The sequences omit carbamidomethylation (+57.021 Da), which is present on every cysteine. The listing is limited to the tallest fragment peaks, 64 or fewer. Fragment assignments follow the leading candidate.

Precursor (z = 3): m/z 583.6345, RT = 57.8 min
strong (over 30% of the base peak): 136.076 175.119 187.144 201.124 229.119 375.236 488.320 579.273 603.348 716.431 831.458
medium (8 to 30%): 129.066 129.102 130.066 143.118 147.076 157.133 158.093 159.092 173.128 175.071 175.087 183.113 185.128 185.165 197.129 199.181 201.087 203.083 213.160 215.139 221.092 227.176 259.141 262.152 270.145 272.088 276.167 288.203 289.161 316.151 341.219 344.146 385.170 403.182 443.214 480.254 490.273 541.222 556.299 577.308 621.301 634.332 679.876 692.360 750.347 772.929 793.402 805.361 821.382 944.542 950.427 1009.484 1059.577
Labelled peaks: 175.12: y1+ +R | 276.17: y2+ +T | 375.24: y3+ +V | 488.32: y4+ +L | 603.35: y5+ +D | 716.43: y6+ +L | 831.46: y7+ +D | 944.54: y8+ +L | 1059.58: y9+ +D | 175.07: b2+ +SS | 403.18: b4+ +LD | 805.36: b8+ | 158.09: y1-NH3+ | 259.14: y2-NH3+ | 270.15: b3-H2O+ | 385.17: b4-H2O+ | 147.08: a2+ | 173.13: internal-SL-CO | 183.11: internal-SL-H2O | 185.17: internal-LV-CO | 201.12: internal-SL | 213.16: internal-LV | 229.12: internal-LD | 316.15: internal-SLD | 344.15: internal-DLD
ID: SSLDSSLDLDLDLVTR (confidence 0.99)
Theoretical neutral mass: 1747.8840 Da; Error: -1.3 ppm; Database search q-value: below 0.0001; Protein: Arginine--tRNA ligase (argS, Q0RD93); Protein positions: 404-419; Species: Frankia alni; Observed mass: 1747.882 Da; Order not shown by the fragments: L3-D4, S5-L7
Probable second peptide in the scan: TLLAQVLDTTISTESR/3 at m/z 583.32, with 215.14: b2+ | 262.15: y2+ | 579.27: y5+ | 692.36: y6+ | 793.40: y7+ | 1009.48: y9+

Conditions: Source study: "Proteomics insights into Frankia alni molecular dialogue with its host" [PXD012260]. The sample was prepared from Frankia alni ACN14a. Recorded for this sample: strain: ACN14a. The protein sample was treated with trypsin for digestion. Instrument used: Q Exactive.